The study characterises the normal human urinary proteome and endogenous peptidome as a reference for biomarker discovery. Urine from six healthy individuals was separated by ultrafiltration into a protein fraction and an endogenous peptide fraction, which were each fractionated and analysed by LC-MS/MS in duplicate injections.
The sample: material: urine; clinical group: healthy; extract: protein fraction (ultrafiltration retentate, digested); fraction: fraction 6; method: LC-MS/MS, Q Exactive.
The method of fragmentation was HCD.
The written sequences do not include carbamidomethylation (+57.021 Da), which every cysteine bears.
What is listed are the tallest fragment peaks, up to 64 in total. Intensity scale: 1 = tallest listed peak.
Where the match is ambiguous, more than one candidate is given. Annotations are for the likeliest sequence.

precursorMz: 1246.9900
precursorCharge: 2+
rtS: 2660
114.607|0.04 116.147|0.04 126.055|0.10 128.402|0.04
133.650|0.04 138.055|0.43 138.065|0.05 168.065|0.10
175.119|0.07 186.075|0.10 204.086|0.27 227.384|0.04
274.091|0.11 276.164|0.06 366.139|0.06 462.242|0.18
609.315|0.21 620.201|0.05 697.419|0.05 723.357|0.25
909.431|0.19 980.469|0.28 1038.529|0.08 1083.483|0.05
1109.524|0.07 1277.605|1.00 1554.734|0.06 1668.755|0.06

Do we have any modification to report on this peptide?
No modifications to list.

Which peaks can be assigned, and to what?
y1 175.119, y2 276.164, y3 462.242, y4 609.315, y5 723.357, y6 909.431, y7 980.469, y8 1109.524, y10 1277.605, y13 1554.734, y14 1668.755

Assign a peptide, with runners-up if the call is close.
  GSMCGDGCNGGYPAEAWNFWTR, probability 99%